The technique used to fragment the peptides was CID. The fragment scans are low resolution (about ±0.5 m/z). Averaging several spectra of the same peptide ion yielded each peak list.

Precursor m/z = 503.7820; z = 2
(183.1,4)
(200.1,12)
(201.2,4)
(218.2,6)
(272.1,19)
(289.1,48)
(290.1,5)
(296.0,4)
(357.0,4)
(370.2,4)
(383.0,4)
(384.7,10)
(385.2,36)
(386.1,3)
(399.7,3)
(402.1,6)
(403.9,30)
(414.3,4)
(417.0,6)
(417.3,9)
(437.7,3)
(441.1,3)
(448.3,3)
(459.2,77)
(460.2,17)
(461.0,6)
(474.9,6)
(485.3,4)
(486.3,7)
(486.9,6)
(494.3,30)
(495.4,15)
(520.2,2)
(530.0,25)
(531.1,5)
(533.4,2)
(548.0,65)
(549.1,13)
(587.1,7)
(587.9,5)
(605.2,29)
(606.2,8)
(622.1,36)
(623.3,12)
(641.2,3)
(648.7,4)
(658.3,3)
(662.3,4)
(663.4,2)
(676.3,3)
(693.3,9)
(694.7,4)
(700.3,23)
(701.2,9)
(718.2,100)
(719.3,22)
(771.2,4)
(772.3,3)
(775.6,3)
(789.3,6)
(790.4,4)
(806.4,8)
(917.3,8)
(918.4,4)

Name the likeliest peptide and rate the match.
LSIAYGIAQA
Confidence in the match: high
Not ruled out: none

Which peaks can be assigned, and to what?
289.1,y3+
402.1,y4+
459.2,y5+
622.1,y6+
693.3,y7+
806.4,y8+
385.2,b4+
605.2,b6+
718.2,b7+
917.3,b9+
200.1,y2-H2O+
272.1,y3-NH3+
676.3,y7-NH3+
183.1,b2-H2O+
700.3,b7-H2O+
520.2,a5+
386.1,b4+ isotope
460.2,y5+ isotope
606.2,b6+ isotope
701.2,b7-H2O+ isotope
719.3,b7+ isotope
918.4,b9+ isotope

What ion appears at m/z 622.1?
m/z 622.1 is labelled y6+, which refers to the last 6 residues (YGIAQA), charge 1+.